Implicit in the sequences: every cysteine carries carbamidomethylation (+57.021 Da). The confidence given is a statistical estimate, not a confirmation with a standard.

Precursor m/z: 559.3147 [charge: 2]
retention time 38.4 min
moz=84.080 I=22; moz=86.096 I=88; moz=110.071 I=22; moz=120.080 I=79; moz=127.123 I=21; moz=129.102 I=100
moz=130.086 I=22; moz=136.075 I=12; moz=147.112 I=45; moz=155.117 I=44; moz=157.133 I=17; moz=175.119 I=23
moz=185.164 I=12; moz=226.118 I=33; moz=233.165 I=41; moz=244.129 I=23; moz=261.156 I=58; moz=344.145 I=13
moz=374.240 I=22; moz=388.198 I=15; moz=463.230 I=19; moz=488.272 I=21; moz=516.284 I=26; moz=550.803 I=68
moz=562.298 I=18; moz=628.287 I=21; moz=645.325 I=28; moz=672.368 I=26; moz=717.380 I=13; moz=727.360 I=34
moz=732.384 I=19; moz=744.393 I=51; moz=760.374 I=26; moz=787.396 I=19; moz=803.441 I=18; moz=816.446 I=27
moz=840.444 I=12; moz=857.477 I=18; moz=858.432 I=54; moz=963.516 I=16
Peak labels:
- 129.102: y1-H2O
- 86.096: imm L/I
- 120.080: imm F
- 550.803: precursor-NH3²⁺
- 261.156: y2
- 744.393: b6
- 147.112: y1
- 155.117: b1
- 727.360: b6-NH3
- 645.325: b5
- 816.446: y7
- 516.284: b4
- 244.129: y2-NH3
- 84.080: imm K-NH3
- 374.240: y3
- 130.086: y1-NH3
- 127.123: a1
- 857.477: b7
- 963.516: y8
- 717.380: y6
- 344.145: int VDE
- 840.444: b7-NH3
ID: [+26.0157]-KFVDEVLNK (very likely)
Precursor error: -2.7 ppm | Backbone bonds with an ion: 8 of 8 | Order taken from the database: none

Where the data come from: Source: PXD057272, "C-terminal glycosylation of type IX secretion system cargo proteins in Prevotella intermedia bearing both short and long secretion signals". Sample: Prevotella intermedia ATCC 25611 = DSM 20706. Experimental condition: strain: ATCC 25611; medium: brain-heart infusion and tryptic soy broth with hemin, vitamin K and cysteine; time: 24 h growth. The enzyme used for digestion was trypsin. Data were collected on Orbitrap Fusion Lumos.